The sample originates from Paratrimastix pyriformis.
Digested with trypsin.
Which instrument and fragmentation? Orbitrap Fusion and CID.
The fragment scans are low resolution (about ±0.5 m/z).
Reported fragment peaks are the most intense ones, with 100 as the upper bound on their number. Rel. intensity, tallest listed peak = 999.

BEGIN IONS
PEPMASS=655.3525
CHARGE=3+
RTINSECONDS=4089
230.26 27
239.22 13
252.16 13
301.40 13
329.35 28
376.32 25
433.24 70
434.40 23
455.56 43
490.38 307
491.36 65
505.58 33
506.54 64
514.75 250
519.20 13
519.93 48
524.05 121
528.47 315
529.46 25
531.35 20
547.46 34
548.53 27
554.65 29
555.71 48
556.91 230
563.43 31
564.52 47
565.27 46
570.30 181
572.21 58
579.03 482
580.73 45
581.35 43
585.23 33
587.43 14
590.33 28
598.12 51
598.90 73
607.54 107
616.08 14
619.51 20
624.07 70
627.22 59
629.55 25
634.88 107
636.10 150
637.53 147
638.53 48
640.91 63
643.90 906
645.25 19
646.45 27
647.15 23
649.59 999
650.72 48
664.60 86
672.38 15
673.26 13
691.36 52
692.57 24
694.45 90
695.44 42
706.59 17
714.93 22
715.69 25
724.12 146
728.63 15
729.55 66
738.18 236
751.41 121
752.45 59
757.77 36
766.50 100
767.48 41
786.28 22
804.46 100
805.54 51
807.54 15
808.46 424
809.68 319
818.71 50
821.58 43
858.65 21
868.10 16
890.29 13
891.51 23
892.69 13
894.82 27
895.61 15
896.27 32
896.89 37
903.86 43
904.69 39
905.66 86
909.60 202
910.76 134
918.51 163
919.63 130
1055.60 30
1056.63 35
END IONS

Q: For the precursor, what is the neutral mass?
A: 1963.036 Da, from (m/z − 1.00728) × 3.

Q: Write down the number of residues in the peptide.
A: It has 15 residues.

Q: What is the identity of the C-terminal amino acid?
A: Lysine (K).

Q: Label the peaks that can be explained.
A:
376.32 → y1 +K[TMT6plex]
433.24 → y2 +G
490.38 → y3 +G
694.45 → y5 +GF
751.41 → y6 +G
808.46 → y7 +G
909.60 → y8 +T
524.05 → y9(2+) +H
329.35 → b1 +[TMT6plex]-V
590.33 → b3 +TC[Carbamidomethyl]
691.36 → b4 +T
804.46 → b5 +I
918.51 → b6 +N
1055.60 → b7 +H
528.47 → b7(2+)
579.03 → b8(2+) +T
607.54 → b9(2+) +G
636.10 → b10(2+) +G
664.60 → b11(2+) +G
738.18 → b12(2+) +F
766.50 → b13(2+) +G
637.53 → y11(2+) or y4
649.59 → parent-H2O(3+)
434.40 → y2+i
491.36 → y3+i
695.44 → y5+i
752.45 → y6+i
805.54 → b5+i
910.76 → y8+i

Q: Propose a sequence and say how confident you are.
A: [TMT6plex]-VTC[Carbamidomethyl]TINHTGGGFGGK[TMT6plex]
Probability: 99%
Other candidates: nothing close